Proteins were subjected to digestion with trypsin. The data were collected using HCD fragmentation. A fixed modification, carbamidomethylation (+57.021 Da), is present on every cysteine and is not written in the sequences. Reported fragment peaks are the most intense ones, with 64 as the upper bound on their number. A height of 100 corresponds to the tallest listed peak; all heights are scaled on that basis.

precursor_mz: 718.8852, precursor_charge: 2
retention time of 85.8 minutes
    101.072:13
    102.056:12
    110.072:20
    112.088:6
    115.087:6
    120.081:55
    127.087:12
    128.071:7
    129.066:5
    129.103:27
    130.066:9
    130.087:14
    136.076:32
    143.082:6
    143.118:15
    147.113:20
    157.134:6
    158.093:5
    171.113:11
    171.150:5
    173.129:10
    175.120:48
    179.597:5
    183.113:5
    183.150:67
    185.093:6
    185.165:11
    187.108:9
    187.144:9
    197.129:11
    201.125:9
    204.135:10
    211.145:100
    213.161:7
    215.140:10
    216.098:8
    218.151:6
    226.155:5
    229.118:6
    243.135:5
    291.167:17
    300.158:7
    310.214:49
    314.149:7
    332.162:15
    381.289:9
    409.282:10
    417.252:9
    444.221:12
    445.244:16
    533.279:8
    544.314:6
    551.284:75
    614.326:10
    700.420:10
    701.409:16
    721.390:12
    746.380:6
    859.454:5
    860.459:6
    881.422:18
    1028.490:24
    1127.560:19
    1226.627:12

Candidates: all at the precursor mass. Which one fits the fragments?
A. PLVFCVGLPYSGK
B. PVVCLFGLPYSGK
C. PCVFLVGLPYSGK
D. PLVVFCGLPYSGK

Chosen: D (PLVVFCGLPYSGK). Matched b and y ions by option: 9 for A, 6 for B, 5 for C and 12 for D.

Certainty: 0.99
Ions assigned:
120.081  F immonium
129.103  y1-H2O
130.087  y1-NH3
136.076  Y immonium
143.118  internal-GL-CO
147.113  y1
171.113  internal-GL
183.150  a2
185.165  internal-LV-CO
187.108  y2-NH3
204.135  y2
211.145  b2
213.161  internal-LV
291.167  y3
310.214  b3
381.289  a4
409.282  b4
533.279  y5-H2O
551.284  y5
721.390  y7
881.422  y8
1028.490  y9
1127.560  y10
1226.627  y11